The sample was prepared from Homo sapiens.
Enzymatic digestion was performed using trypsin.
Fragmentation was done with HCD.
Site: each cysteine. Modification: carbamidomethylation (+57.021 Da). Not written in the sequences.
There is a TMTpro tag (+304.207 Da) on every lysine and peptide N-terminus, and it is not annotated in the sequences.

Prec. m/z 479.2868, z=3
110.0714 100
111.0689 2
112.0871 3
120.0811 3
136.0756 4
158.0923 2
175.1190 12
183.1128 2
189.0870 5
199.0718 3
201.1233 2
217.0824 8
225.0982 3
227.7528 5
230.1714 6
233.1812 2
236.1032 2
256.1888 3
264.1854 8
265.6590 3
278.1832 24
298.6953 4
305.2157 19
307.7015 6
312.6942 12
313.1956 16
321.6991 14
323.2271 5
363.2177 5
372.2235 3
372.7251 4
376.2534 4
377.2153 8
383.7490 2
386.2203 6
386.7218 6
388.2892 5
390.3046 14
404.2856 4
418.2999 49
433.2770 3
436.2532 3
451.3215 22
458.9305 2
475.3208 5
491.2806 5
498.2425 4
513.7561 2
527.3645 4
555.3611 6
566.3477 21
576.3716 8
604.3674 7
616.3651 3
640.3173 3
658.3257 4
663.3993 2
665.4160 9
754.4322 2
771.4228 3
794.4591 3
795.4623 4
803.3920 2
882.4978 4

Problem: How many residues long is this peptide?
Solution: 7 residues long.

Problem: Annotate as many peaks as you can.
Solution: 110.0714: imm H | 418.2999: b1 | 278.1832: b2++ | 451.3215: y1 | 566.3477: y2 | 305.2157: tag ion | 321.6991: b3++ | 390.3046: a1 | 312.6942: b3-H2O++ | 665.4160: y3 | 377.2153: b4-H2O++ | 217.0824: int(SE) | 386.2203: b4++ | 555.3611: b2 | 189.0870: int(SE-CO) | 527.3645: a2 | 225.0982: int(HS) | 794.4591: y4 | 199.0718: int(SE-H2O)

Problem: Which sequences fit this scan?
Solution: LHSEVDK
P(correct): 0.99

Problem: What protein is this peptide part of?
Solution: Phosphatidylinositol 3,4,5-trisphosphate 5-phosphatase 2 (INPPL1, O15357), residues 218 to 224.

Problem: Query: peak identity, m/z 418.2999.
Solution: The ion b1 gives the peak at m/z 418.2999; it corresponds to the first residue (L), charge 1+.